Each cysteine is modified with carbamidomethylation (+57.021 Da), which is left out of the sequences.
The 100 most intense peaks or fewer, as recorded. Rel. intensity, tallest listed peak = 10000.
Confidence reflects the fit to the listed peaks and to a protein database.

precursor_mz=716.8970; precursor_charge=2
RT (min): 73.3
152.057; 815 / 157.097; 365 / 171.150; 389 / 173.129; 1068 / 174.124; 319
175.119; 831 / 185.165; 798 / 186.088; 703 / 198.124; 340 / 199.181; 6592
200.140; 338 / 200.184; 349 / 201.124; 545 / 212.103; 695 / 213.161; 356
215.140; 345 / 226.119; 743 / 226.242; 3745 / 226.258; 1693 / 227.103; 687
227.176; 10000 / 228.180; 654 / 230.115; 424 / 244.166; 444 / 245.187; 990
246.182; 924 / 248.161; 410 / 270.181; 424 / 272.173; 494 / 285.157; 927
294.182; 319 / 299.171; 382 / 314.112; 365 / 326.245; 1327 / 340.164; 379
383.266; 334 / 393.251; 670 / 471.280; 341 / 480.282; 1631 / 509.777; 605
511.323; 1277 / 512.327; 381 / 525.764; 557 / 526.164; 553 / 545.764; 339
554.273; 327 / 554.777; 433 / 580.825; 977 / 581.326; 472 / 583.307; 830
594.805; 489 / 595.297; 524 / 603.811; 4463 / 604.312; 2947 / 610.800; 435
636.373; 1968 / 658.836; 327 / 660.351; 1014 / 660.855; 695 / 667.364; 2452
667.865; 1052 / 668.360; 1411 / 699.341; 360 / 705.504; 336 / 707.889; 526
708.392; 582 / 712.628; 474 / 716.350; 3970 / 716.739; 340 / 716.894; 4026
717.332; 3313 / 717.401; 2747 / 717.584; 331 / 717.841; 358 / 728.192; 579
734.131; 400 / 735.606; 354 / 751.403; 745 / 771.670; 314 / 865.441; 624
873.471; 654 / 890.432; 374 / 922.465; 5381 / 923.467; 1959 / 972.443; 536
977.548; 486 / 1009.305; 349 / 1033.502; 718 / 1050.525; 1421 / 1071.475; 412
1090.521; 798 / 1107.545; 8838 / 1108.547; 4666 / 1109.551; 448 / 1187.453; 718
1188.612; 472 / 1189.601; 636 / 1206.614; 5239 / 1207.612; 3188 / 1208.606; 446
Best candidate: ILVGQGNDGVSFVK, 0.99
Bonds covered: 11 of 13
Fragment ions: 246.182: y2 | 393.251: y3 | 480.282: y4 | 636.373: y6 | 751.403: y7 | 865.441: y8 | 922.465: y9 | 1050.525: y10 | 525.764: y10++ | 1107.545: y11 | 554.273: y11++ | 1206.614: y12 | 603.811: y12++ | 660.351: y13++ | 227.176: b2 | 326.245: b3 | 383.266: b4 | 511.323: b5 | 1033.502: y10-NH3 | 1090.521: y11-NH3 | 545.764: y11-NH3++ | 1188.612: y12-H2O | 594.805: y12-H2O++ | 595.297: y12-NH3++ | 199.181: a2 | 707.889: parent-H2O++ | 716.894: parent++ | 157.097: internal VG | 185.165: internal LV-CO | 186.088: internal GQ | 213.161: internal LV | 270.181: internal LVG | 285.157: internal VGQ | 200.184: a2 M+1 | 228.180: b2 M+1 | 512.327: b5 M+1 | 554.777: y11++ M+1 | 604.312: y12++ M+1 | 660.855: y13++ M+1 | 708.392: parent-H2O++ M+1 | 717.401: parent++ M+1 | 923.467: y9 M+1 | 1108.547: y11 M+1 | 1109.551: y11 M+2 | 1207.612: y12 M+1 | 1208.606: y12 M+2

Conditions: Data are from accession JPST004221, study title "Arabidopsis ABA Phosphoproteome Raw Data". Sample from Arabidopsis thaliana. The sample: strain: Col-0; genotype: wild type; material: shoot; treatment: abscisic acid (ABA); dose: 50 µM; time: 90 min; extract: phosphopeptide enrichment (HAMMOC). The sample was digested using trypsin. Acquisition details: instrument Q Exactive, fragmentation HCD.